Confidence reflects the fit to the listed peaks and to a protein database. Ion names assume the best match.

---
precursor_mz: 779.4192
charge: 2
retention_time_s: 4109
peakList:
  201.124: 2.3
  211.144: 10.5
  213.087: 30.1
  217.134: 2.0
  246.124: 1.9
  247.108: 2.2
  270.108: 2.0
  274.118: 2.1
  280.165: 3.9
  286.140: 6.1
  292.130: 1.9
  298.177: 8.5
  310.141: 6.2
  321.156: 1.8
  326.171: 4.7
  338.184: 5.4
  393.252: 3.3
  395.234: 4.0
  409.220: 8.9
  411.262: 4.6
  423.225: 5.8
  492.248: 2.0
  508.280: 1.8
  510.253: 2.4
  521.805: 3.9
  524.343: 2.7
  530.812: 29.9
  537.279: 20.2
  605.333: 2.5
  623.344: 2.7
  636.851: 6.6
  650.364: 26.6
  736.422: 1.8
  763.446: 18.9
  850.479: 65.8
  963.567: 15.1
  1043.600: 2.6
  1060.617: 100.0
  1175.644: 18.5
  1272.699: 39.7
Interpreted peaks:
338.184  y2 +YR
409.220  y3 +A
537.279  y4 +Q
650.364  y5 +I
763.446  y6 +L
850.479  y7 +S
963.567  y8 +L
1060.617  y9 +P
530.812  y9 2+
1175.644  y10 +D
1272.699  y11 +P
636.851  y11 2+
286.140  b3 +GDI
321.156  y2-NH3
1043.600  y9-NH3
521.805  y9-H2O 2+
201.124  internal LS
211.144  internal IP
213.087  internal PD
280.165  internal PLS-H2O
298.177  internal PLS
310.141  internal PDP
326.171  internal DIP
411.262  internal PLSL
423.225  internal IPDP
524.343  internal PLSLI
623.344  internal PDPLSL
Plausible peptides:
1) GDIPDPLSLIQAYR 0.99
Mods: none
Formula: C70H112N18O22
Matched intensity: 94%
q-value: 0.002
Neutral mass: 1556.824 Da
Order not fixed by the main ion series: G1-I3, Y13-R14

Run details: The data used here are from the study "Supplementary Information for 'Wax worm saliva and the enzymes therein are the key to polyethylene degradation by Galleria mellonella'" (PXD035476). organism=Galleria mellonella. The proteins were cleaved with trypsin. The peptides were measured on Q Exactive HF.